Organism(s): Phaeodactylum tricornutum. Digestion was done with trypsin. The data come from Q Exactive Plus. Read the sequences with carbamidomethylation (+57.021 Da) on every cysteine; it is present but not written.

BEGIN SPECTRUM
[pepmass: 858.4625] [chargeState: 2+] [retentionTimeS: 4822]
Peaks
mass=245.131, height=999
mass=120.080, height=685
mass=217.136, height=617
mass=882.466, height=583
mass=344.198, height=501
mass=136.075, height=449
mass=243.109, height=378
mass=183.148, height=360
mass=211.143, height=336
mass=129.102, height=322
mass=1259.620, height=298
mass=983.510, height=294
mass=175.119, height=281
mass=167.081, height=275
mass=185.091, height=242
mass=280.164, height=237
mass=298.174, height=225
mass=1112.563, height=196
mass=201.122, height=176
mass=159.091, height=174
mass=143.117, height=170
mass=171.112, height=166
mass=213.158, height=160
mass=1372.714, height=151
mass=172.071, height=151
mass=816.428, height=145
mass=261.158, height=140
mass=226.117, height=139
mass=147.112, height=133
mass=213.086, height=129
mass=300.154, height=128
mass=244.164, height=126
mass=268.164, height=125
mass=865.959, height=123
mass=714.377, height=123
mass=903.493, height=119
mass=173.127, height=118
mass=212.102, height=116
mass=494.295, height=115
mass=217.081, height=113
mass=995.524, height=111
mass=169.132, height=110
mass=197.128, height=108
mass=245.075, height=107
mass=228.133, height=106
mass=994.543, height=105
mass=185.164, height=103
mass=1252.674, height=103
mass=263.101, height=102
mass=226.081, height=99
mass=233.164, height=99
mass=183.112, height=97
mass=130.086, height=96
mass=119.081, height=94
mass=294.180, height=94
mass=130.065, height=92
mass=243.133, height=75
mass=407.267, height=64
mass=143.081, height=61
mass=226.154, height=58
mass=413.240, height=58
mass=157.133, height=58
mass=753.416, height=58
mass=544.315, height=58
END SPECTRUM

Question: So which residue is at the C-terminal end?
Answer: K, that is, lysine.

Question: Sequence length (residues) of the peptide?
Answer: It contains 15 residues.

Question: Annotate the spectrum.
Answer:
120.08	imm. F
129.10	y1-H2O
130.09	y1-NH3
136.08	imm. Y
147.11	y1
173.13	int. SL-CO
183.11	int. SL-H2O
185.16	int. LV-CO
201.12	int. SL
213.16	int. LV
217.14	a2
226.12	int. PAG
233.16	int. LF-CO
245.13	b2
261.16	int. LF
294.18	y2
344.20	b3
407.27	y3
494.30	y4
714.38	y6
816.43	b7-H2O
882.47	y8
983.51	y9
1112.56	y10
1259.62	y11
1372.71	y12

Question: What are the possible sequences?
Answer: MLVLFETPAGYSLFK [90%]

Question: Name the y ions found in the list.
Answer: y1, y2, y3, y4, y6, y8, y9, y10, y11 and y12.